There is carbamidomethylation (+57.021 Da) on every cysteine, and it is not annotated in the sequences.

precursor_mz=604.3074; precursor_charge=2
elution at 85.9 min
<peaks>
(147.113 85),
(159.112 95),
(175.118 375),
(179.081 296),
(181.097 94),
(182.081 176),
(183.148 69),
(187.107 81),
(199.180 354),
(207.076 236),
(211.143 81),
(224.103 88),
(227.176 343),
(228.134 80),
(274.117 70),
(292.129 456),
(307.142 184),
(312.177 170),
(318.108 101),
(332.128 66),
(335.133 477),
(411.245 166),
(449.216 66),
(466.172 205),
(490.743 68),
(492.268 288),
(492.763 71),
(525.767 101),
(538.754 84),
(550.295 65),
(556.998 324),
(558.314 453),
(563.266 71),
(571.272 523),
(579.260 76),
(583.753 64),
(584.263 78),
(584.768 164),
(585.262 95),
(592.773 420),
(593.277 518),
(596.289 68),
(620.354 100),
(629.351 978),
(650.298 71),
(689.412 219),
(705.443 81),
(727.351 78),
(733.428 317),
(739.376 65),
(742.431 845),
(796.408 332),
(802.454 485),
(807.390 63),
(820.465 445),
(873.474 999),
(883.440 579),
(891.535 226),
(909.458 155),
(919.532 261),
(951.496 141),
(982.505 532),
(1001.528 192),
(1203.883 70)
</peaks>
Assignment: [Carbamyl]-YQMLAFVHR
Certainty: 99%
Modifications: carbamylation on the N-terminus | Theoretical neutral mass: 1206.5968 Da | Precursor mass error: +2.9 ppm | Share of listed intensity explained: 39% | Cleavages seen: 8 of 8 | From protein: ARF GTPase-activating protein GIT2 (GIT2, Q14161) | Protein positions: 111-119 | Species: Homo sapiens
Assigned peaks: {"175.118": "y1", "312.177": "y2", "411.245": "y3", "558.314": "y4", "629.351": "y5", "742.431": "y6", "873.474": "y7", "1001.528": "y8", "207.076": "b1", "335.133": "b2", "466.172": "b3", "579.260": "b4", "650.298": "b5", "492.763": "y8-NH3²⁺", "318.108": "b2-NH3", "179.081": "a1", "307.142": "a2"}

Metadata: The sample derives from Homo sapiens. Experimental condition: strain: NB4; material: cells; medium: RPMI-1640; method: label-free nanoLC-MS/MS, Q Exactive, Top10 HCD. Digestion enzyme: trypsin. The experiment used HCD for fragmentation.